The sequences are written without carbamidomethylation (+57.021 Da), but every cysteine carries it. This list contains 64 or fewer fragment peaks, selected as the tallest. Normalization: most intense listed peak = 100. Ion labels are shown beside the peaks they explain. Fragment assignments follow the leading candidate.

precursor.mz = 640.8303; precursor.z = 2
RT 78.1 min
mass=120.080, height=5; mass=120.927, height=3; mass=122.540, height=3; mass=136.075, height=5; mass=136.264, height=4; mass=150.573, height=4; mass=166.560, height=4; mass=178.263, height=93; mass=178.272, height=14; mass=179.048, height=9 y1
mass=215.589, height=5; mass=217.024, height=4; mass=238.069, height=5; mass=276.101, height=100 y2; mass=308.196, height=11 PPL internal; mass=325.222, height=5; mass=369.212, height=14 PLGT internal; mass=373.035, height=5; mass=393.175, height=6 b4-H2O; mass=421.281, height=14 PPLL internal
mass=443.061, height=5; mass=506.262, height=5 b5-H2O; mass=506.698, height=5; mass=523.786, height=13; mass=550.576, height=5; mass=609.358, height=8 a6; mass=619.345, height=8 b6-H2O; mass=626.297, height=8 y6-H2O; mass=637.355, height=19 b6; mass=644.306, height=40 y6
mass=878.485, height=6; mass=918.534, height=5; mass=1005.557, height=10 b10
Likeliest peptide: ESPPLLPLGTPC
Confidence: good
Monoisotopic mass: 1279.6482 Da | Mass error: -1.7 ppm | Intensity explained: 56% | From protein: G protein-coupled receptor 37 like 1 (GPR37L1, A0A096MSR1) | Protein positions: 470-481 | Stretches of unproven order: E1-L6, P7-T10

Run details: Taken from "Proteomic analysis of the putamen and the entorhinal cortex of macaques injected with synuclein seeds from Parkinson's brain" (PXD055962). Experimental condition: organism: Papio (baboon). Protein cleavage by trypsin. MS2 spectra: HCD, acquired on Orbitrap Fusion Lumos.